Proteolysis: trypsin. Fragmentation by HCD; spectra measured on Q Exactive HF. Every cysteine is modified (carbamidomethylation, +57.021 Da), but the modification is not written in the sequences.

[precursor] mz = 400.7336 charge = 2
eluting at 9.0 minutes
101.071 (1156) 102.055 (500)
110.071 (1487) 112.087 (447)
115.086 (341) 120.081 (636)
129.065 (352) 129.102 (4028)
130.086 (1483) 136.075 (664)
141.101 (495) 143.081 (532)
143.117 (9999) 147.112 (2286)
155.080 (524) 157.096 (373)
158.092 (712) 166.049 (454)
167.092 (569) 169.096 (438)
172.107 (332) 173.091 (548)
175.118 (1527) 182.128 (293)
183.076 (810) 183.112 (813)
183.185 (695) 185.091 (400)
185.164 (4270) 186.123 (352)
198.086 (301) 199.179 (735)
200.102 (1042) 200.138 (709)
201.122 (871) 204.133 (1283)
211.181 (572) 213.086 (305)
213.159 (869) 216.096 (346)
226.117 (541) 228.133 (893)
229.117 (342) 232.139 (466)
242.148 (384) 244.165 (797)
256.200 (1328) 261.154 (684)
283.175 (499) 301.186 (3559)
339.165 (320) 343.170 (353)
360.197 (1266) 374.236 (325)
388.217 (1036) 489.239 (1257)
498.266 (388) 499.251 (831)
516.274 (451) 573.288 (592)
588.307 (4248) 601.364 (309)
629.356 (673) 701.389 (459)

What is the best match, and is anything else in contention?
VIVEQGR - 98%

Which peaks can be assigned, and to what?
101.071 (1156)[imm(Q)] 102.055 (500)[imm(E)]
110.071 (1487)[unknown] 112.087 (447)[imm(R-NH3)]
115.086 (341)[unknown] 120.081 (636)[unknown]
129.065 (352)[unknown] 129.102 (4028)[unknown]
130.086 (1483)[unknown] 136.075 (664)[unknown]
141.101 (495)[unknown] 143.081 (532)[unknown]
143.117 (9999)[unknown] 147.112 (2286)[unknown]
155.080 (524)[unknown] 157.096 (373)[unknown]
158.092 (712)[y1-NH3] 166.049 (454)[unknown]
167.092 (569)[unknown] 169.096 (438)[unknown]
172.107 (332)[unknown] 173.091 (548)[unknown]
175.118 (1527)[y1] 182.128 (293)[unknown]
183.076 (810)[unknown] 183.112 (813)[unknown]
183.185 (695)[unknown] 185.091 (400)[unknown]
185.164 (4270)[a2] 186.123 (352)[unknown]
198.086 (301)[unknown] 199.179 (735)[unknown]
200.102 (1042)[unknown] 200.138 (709)[unknown]
201.122 (871)[unknown] 204.133 (1283)[unknown]
211.181 (572)[unknown] 213.086 (305)[unknown]
213.159 (869)[b2] 216.096 (346)[unknown]
226.117 (541)[unknown] 228.133 (893)[unknown]
229.117 (342)[unknown] 232.139 (466)[y2]
242.148 (384)[unknown] 244.165 (797)[unknown]
256.200 (1328)[unknown] 261.154 (684)[unknown]
283.175 (499)[unknown] 301.186 (3559)[unknown]
339.165 (320)[unknown] 343.170 (353)[y3-NH3]
360.197 (1266)[y3] 374.236 (325)[unknown]
388.217 (1036)[unknown] 489.239 (1257)[y4]
498.266 (388)[unknown] 499.251 (831)[unknown]
516.274 (451)[unknown] 573.288 (592)[unknown]
588.307 (4248)[y5] 601.364 (309)[unknown]
629.356 (673)[unknown] 701.389 (459)[y6]